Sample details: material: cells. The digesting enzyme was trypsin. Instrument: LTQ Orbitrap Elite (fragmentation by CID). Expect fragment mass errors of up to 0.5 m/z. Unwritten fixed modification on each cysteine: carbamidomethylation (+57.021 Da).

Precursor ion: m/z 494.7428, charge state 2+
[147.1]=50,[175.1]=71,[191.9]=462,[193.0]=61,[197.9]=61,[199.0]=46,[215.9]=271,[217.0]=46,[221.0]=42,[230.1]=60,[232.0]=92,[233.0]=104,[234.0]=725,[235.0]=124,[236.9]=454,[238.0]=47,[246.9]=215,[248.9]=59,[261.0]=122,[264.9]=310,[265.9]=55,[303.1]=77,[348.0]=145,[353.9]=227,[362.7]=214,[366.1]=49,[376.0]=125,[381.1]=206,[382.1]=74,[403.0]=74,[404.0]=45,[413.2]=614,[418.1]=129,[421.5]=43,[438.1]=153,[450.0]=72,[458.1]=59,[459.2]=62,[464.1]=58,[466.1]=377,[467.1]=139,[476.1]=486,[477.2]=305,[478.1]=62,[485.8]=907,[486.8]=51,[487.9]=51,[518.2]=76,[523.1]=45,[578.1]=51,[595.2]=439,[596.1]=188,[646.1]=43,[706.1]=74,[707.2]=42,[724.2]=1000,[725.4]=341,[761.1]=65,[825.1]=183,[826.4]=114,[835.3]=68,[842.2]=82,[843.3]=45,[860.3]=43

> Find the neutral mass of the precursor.
Subtract 1.00728 from the m/z and multiply the result by 2: 987.471 Da.

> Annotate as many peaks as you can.
147.1 y1, 236.9 a2, 246.9 b2-H2O, 264.9 b2, 303.1 y2, 362.7 y5^2, 366.1 a3, 376.0 b3-H2O, 413.2 y6^2, 466.1 y3, 467.1 y3+i, 485.8 prec-H2O^2, 523.1 b4, 578.1 y4-NH3, 595.2 y4, 596.1 y4+i, 706.1 y5-H2O, 724.2 y5, 825.1 b6-NH3 or y6, 842.2 b6, 843.3 b6+i

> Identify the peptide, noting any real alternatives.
{"YTEEYRK": 0.99}